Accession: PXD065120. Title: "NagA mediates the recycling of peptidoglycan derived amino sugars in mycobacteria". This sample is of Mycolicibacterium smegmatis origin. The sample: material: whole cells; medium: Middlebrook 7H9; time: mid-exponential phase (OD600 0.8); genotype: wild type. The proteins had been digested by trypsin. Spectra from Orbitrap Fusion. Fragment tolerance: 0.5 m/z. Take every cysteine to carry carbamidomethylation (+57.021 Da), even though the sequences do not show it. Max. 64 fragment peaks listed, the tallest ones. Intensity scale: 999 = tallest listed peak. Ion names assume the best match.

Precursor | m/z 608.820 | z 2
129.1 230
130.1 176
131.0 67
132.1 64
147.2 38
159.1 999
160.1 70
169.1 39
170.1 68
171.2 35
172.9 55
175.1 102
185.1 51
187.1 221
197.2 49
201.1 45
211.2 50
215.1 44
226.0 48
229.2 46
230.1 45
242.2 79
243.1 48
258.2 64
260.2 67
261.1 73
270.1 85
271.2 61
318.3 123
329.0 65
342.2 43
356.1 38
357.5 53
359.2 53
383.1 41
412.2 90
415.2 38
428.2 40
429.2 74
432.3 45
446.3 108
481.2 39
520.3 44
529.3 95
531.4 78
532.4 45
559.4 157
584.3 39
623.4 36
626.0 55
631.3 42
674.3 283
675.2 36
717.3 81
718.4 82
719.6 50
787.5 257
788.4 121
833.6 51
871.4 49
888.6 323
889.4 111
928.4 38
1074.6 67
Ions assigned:
* 147.2 = y1 +K
* 261.1 = y2 +N
* 318.3 = y3 +G
* 446.3 = y4 +Q
* 559.4 = y5 +L
* 674.3 = y6 +D
* 787.5 = y7 +I
* 888.6 = y8 +T
* 1074.6 = y9 +W
* 129.1 = y1-18
* 428.2 = y4-18
* 429.2 = y4-17
* 412.2 = b4-18
* 159.1 = W immonium
* 675.2 = y6 M+1
* 788.4 = y7 M+1
* 889.4 = y8 M+1
Best candidate: AAWTIDLQGNK
Chance of being right: 99%
Formula: C54H85N15O17
Calculated monoisotopic mass: 1215.6248 Da
Matched intensity: 52%
Cleavages seen: 9 of 10
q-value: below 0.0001
Measured neutral mass: 1215.625 Da
Stretches of unproven order: none